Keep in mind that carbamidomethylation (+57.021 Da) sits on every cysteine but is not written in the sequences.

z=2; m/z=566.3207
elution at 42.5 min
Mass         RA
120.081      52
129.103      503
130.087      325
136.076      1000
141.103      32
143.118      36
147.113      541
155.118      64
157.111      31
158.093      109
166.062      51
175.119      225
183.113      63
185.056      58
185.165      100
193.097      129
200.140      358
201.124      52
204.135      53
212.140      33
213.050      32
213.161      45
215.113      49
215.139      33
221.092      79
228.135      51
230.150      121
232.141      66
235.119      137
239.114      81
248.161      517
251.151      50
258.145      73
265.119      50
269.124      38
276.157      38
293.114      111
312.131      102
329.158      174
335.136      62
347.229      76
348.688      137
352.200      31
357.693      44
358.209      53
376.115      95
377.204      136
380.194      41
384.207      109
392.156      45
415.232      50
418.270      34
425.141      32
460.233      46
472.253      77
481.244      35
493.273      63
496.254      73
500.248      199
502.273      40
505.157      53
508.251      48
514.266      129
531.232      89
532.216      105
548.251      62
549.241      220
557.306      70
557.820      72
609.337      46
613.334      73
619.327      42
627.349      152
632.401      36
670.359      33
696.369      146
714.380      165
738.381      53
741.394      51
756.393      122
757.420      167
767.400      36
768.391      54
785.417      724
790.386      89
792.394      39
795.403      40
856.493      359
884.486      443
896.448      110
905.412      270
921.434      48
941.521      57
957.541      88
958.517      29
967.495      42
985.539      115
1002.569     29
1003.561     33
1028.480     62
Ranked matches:
- RVEDLTAVTK	near certain, 99%
Modifications: none; Theoretical neutral mass: 1130.6295 Da; Share of listed intensity explained: 44%; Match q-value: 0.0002; Precursor neutral mass: 1130.627 Da; Order not shown by the fragments: R1-D4
Assigned peaks:
m/z 147.113: y1
m/z 248.161: y2
m/z 347.229: y3
m/z 418.270: y4
m/z 632.401: y6
m/z 500.248: b4
m/z 613.334: b5
m/z 714.380: b6
m/z 357.693: b6^2
m/z 785.417: b7
m/z 884.486: b8
m/z 985.539: b9
m/z 493.273: b9^2
m/z 129.103: y1-18
m/z 130.087: y1-17
m/z 230.150: y2-18
m/z 958.517: y9-17
m/z 696.369: b6-18
m/z 348.688: b6-18^2
m/z 767.400: b7-18
m/z 768.391: b7-17
m/z 384.207: b7-18^2
m/z 472.253: a4
m/z 757.420: a7
m/z 856.493: a8
m/z 957.541: a9

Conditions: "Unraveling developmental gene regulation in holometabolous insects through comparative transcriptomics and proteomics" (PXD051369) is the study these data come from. The origin of the sample is Bombyx mori. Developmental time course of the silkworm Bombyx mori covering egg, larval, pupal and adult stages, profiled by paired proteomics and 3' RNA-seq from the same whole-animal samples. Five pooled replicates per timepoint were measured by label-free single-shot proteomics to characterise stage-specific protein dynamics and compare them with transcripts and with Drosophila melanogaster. Digest: trypsin. Recorded with HCD fragmentation (instrument: Orbitrap Exploris 480).